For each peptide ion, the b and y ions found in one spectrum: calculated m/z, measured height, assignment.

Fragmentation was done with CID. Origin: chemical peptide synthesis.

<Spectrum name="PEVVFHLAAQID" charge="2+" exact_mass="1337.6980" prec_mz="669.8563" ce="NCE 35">
<mz>227.1026 247.1288 326.1711 375.1874 384.2060 425.2395 446.2245 447.2476 482.7662 517.2617 546.7955 556.8086 572.3079 603.3375 621.3299 630.3457 709.3668 767.4046 822.4509 893.4880 914.4730 964.5251 1013.5414 1092.5836 1112.6099</mz>
<abundance>3.0 5.0 5.0 3.0 3.0 3.0 4.0 2.0 4.0 3.0 100.0 1.0 3.0 47.0 2.0 4.0 6.0 7.0 10.0 20.0 6.0 16.0 5.0 28.0 5.0</abundance>
<label>"b2" "y2" "b3" "y3" "y7++" "b4" "y4" "b8++" "b9++" "y5" "b10++" "y10++" "b5" "b11++" "y11++" "y6" "b6" "y7" "b7" "b8" "y8" "b9" "y9" "b10" "y10"</label>
</Spectrum>

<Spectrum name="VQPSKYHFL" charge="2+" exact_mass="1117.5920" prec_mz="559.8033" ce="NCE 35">
<mz>228.1343 279.1703 416.2292 446.2398 494.2560 510.2691 794.4196 840.4363 891.4723</mz>
<abundance>25.0 2.0 1.0 38.0 10.0 2.0 1.0 4.0 100.0</abundance>
<label>"b2" "y2" "y3" "y7++" "b8++" "y8++" "y6" "b7" "y7"</label>
</Spectrum>

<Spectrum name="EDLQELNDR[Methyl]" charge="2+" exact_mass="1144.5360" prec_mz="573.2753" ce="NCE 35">
<mz>189.1346 245.0768 304.1616 358.1609 394.6985 418.2045 451.2405 486.2195 508.7540 531.2885 615.2620 660.3311 728.3461 788.3897 842.3890 901.4738 957.4160</mz>
<abundance>5.0 6.0 18.0 8.0 18.0 90.0 28.0 14.0 2.0 83.0 13.0 100.0 13.0 27.0 3.0 8.0 4.0</abundance>
<label>"y1" "b2" "y2" "b3" "y6++" "y3" "y7++" "b4" "y8++" "y4" "b5" "y5" "b6" "y6" "b7" "y7" "b8"</label>
</Spectrum>

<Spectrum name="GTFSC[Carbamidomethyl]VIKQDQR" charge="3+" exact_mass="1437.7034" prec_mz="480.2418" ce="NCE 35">
<mz>159.0764 303.1775 337.6826 418.2045 443.7589 447.2311 523.7742 546.2631 567.2902 568.7739 640.8244 765.3600</mz>
<abundance>4.0 10.0 3.0 1.0 2.0 2.0 3.0 3.0 18.0 2.0 100.0 2.0</abundance>
<label>"b2" "y2" "y5++" "y3" "y7++" "b8++" "y8++" "y4" "y9++" "b10++" "y10++" "b7"</label>
</Spectrum>

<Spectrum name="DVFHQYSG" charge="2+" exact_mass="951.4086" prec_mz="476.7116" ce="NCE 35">
<mz>163.0713 215.1026 326.1347 362.1711 369.6639 395.6796 419.1981 439.1956 454.1932 499.2299 591.2521 627.2885 738.3206 790.3519 877.3839</mz>
<abundance>12.0 12.0 2.0 1.0 2.0 6.0 2.0 100.0 5.0 2.0 3.0 4.0 30.0 40.0 2.0</abundance>
<label>"y2" "b2" "y3" "b3" "y6++" "b6++" "y7++" "b7++" "y4" "b4" "y5" "b5" "y6" "b6" "b7"</label>
</Spectrum>

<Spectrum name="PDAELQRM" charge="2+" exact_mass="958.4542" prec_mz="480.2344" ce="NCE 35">
<mz>150.0583 213.0870 284.1241 306.1594 374.1945 405.7089 413.1667 431.7080 434.2180 526.2507 547.3021 654.3093 676.3447 747.3818 810.4105 862.4088</mz>
<abundance>1.0 51.0 28.0 24.0 2.0 56.0 35.0 5.0 61.0 15.0 75.0 9.0 45.0 100.0 5.0 41.0</abundance>
<label>"y1" "b2" "b3" "y2" "y6++" "b7++" "b4" "y7++" "y3" "b5" "y4" "b6" "y5" "y6" "b7" "y7"</label>
</Spectrum>

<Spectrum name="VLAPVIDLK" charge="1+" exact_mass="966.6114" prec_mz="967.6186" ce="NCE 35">
<mz>375.2238 381.2496 480.3181 488.3079 587.3763 593.4021 684.4291 708.4291 755.4662 821.5131 868.5502</mz>
<abundance>6.0 7.0 8.0 15.0 5.0 12.0 100.0 32.0 42.0 13.0 3.0</abundance>
<label>"y3" "b4" "b5" "y4" "y5" "b6" "y6" "b7" "y7" "b8" "y8"</label>
</Spectrum>